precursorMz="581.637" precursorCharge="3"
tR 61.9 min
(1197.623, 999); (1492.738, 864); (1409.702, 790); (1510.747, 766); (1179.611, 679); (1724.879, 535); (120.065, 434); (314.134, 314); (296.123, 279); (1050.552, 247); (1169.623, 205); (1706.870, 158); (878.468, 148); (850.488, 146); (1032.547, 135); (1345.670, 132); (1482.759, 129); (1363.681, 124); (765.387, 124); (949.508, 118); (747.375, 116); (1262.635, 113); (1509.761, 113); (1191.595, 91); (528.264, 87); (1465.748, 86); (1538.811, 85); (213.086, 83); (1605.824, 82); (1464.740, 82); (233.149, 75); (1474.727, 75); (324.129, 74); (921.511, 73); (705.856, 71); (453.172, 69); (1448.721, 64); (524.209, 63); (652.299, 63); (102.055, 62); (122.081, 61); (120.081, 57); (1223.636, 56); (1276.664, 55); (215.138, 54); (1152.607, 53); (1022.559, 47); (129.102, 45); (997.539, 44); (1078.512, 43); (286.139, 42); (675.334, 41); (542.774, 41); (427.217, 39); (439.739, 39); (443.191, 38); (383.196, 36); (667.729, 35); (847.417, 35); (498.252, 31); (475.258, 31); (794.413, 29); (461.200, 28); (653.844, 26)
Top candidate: DAHEAKLIATFPDTLT [almost certain, 99%]
Modifications: none
Calculated mass: 1741.8887 Da
Intensity explained: 77%
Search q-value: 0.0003
From protein: Integrin alpha-6 (ITGA6, E1BFQ6)
Order not shown by the fragments: D1-H3, P12-D13
Ions assigned: 102.055 [y(1)-18], 120.065 [y(1)], 120.081 [imm(F)], 213.086 [int. PD], 215.138 [y(2)-18], 233.149 [y(2)], 296.123 [int. PDT-18], 314.134 [int. PDT], 324.129 [b(3)], 383.196 [b(7)^2], 427.217 [int. PDTL], 439.739 [b(8)^2], 453.172 [b(4)], 461.200 [int. TFPD], 475.258 [b(9)^2], 524.209 [b(5)], 528.264 [y(5)-18], 652.299 [b(6)], 675.334 [y(6)-18], 747.375 [b(7)-18], 765.387 [b(7)], 847.417 [y(8)-18], 878.468 [b(8)], 921.511 [a(9)], 949.508 [b(9)], 1022.559 [a(10)], 1032.547 [b(10)-18], 1050.552 [b(10)], 1169.623 [a(11)], 1179.611 [b(11)-18], 1197.623 [b(11)], 1276.664 [b(12)-18], 1409.702 [b(13)], 1482.759 [a(14)], 1492.738 [b(14)-18], 1510.747 [b(14)], 1538.811 [y(14)-18], 1605.824 [b(15)-18]

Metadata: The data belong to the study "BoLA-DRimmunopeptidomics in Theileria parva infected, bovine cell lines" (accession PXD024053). The sample was prepared from Bos taurus. Take into account that no protease digestion was applied to these peptides.